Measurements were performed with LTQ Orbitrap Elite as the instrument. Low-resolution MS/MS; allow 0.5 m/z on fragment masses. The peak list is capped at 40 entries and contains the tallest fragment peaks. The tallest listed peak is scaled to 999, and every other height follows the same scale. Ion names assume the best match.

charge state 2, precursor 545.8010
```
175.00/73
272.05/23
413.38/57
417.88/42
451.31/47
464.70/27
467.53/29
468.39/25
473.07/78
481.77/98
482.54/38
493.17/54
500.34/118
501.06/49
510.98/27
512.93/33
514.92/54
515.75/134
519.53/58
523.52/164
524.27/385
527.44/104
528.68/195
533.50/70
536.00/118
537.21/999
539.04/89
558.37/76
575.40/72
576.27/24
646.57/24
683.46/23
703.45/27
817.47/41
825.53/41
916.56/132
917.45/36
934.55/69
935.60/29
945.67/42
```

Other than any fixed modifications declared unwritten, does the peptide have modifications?
Yes. On the peptide: carbamidomethylation on C3.

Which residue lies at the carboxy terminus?
R = arginine.

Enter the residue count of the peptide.
A total of 8 residues.

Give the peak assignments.
537.21: precursor-H2O 2+
916.56: b7
481.77: y7 2+
558.37: y4-NH3
175.00: y1
575.40: y4
417.88: y6 2+
817.47: y6-NH3
917.45: b7 M+1
576.27: y4 M+1

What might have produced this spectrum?
KQC(cam)VPFRR (prob. 98%)

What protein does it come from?
Large ribosomal subunit protein uL22 (Rpl17, Q9CPR4), residues 55 to 62.